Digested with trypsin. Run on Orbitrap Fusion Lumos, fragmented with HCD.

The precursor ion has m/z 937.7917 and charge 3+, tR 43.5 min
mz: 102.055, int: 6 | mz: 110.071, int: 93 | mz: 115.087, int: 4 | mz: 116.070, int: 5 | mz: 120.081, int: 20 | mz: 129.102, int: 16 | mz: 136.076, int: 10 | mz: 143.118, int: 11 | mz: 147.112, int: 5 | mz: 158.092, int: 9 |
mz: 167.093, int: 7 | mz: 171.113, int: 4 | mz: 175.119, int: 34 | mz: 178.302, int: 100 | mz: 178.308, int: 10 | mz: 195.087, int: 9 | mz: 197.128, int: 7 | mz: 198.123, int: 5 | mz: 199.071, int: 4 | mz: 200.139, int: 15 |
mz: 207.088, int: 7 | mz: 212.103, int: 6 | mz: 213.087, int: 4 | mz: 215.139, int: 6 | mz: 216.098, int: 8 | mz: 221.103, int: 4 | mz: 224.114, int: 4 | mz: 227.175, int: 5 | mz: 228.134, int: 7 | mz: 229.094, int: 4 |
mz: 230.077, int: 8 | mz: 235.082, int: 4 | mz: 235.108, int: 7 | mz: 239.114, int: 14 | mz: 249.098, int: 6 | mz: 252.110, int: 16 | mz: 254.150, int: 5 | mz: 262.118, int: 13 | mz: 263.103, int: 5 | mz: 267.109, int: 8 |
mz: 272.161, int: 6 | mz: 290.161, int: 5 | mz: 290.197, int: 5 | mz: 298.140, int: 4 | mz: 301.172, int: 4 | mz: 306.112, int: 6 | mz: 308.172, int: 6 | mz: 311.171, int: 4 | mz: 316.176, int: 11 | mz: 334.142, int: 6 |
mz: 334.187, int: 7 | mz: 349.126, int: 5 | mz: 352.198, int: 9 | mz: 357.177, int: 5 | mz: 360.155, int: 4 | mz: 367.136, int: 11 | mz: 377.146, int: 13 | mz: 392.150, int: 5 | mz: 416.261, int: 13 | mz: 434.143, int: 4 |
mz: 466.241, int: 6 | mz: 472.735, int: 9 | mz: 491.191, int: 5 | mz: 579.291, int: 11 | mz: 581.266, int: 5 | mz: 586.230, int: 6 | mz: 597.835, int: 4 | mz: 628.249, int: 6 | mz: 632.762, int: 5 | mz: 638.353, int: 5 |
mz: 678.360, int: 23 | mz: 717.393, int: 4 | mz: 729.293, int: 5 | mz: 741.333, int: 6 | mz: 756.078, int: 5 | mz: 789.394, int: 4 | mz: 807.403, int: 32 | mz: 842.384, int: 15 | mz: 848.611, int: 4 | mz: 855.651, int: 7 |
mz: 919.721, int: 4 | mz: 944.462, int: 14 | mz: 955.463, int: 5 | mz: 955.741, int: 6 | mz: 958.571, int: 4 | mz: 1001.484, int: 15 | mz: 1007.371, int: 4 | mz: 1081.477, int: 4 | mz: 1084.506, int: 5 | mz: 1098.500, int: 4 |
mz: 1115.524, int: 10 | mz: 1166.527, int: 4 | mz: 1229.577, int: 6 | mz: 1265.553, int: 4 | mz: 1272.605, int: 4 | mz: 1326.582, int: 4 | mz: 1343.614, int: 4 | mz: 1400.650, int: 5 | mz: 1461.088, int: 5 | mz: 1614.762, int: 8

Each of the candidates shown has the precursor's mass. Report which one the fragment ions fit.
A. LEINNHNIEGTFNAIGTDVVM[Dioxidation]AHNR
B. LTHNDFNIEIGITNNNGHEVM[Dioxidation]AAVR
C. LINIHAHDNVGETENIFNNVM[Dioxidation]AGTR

Result: B, LTHNDFNIEIGITNNNGHEVM[Dioxidation]AAVR. For the b and y ions, the match counts are 1 for A, 19 for B and 2 for C.

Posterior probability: 90%
Peak identities:
| m/z | ion |
|---|---|
| 175.119 | y1 |
| 416.261 | y4 |
| 579.291 | y5 |
| 678.360 | y6 |
| 807.403 | y7 |
| 944.462 | y8 |
| 472.735 | y8++ |
| 1001.484 | y9 |
| 1115.524 | y10 |
| 1229.577 | y11 |
| 1343.614 | y12 |
| 1614.762 | y15 |
| 215.139 | b2 |
| 352.198 | b3 |
| 466.241 | b4 |
| 581.266 | b5 |
| 842.384 | b7 |
| 955.463 | b8 |
| 1084.506 | b9 |
| 158.092 | y1-NH3 |
| 789.394 | y7-H2O |
| 1098.500 | y10-NH3 |
| 1326.582 | y12-NH3 |
| 197.128 | b2-H2O |
| 334.187 | b3-H2O |
| 143.118 | IG-CO internal |
| 167.093 | GH-CO internal |
| 171.113 | IG internal |
| 195.087 | GH internal |
| 200.139 | NI-CO internal |
| 216.098 | TN internal |
| 221.103 | TH-H2O internal |
| 224.114 | HN-CO internal |
| 228.134 | NI internal |
| 229.094 | NN internal |
| 230.077 | ND internal |
| 235.108 | DF-CO internal |
| 239.114 | TH internal |
| 249.098 | HE-H2O internal |
| 252.110 | HN internal |
| 254.150 | GIT-H2O internal |
| 262.118 | FN internal |
| 263.103 | DF internal |
| 267.109 | HE internal |
| 272.161 | GIT internal |
| 306.112 | M[Dioxidation]AA internal |
| 334.142 | VM[Dioxidation]A internal |
| 357.177 | NIE internal |
| 367.136 | HND internal |
| 377.146 | NDF internal |
| 392.150 | EVM[Dioxidation] internal |
| 491.191 | NDFN internal |
| 102.055 | E immonium |
| 110.071 | H immonium |
| 120.081 | F immonium |